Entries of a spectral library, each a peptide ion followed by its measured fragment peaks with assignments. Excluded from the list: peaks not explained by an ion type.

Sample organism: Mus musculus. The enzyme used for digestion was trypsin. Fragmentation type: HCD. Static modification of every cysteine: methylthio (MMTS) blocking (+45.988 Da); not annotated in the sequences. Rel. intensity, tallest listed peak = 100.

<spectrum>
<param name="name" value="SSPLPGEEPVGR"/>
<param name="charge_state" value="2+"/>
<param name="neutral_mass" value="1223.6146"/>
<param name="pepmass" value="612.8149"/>
<mz_array>147.076 175.071 175.119 183.149 185.092 211.144 254.113 272.124 284.124 298.176 357.213 367.197 385.208 413.167 420.714 428.262 477.256 525.782 557.304 686.349 743.370 840.420 953.505 1050.559</mz_array>
<intensity_array>1 2 2 17 2 11 16 9 1 2 7 2 4 2 49 6 3 6 5 3 8 100 4 7</intensity_array>
<ann>"a2+" "b2+" "y1+" "internal-PL-CO" "internal-SP" "internal-PL" "b3-H2O+" "b3+" "internal-PGE" "internal-SPL" "a4+" "b4-H2O+" "b4+" "internal-PGEE" "y8++" "y4+" "y9++" "y10++" "y5+" "y6+" "y7+" "y8+" "y9+" "y10+"</ann>
</spectrum>
Match confidence: 99%

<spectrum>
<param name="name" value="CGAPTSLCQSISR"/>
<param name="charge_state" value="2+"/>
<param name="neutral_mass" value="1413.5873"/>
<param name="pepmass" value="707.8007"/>
<mz_array>169.097 171.113 173.129 175.119 179.031 181.097 199.108 201.123 207.026 262.151 268.129 278.063 286.140 375.115 375.235 399.223 458.153 461.217 462.267 511.742 520.746 545.184 560.267 563.195 569.273 590.326 604.790 658.269 676.279 739.322 852.406 921.432 922.418 939.438 1022.475 1040.486 1119.529 1120.524 1137.539 1208.581</mz_array>
<intensity_array>2 17 6 5 2 7 21 3 42 11 12 13 7 2 4 4 2 2 15 3 2 3 9 2 100 17 5 2 4 67 37 3 2 92 4 63 5 5 72 2</intensity_array>
<ann>"internal-AP" "internal-PT-CO" "internal-SL-CO" "y1+" "a2+" "internal-PT-H2O" "internal-PT" "internal-SL" "b2+" "y2+" "internal-PTS-H2O" "b3+" "internal-PTS" "b4+" "y3+" "internal-PTSL" "b5-H2O+" "y8-H2O++" "y4+" "y9-H2O++" "y9++" "b6-H2O+" "y10-H2O++" "b6+" "y10++" "y5+" "y11++" "b7-H2O+" "b7+" "y6+" "y7+" "y8-H2O+" "y8-NH3+" "y8+" "y9-H2O+" "y9+" "y10-H2O+" "y10-H2O+ M+1" "y10+" "y11+"</ann>
</spectrum>
Match confidence: 99%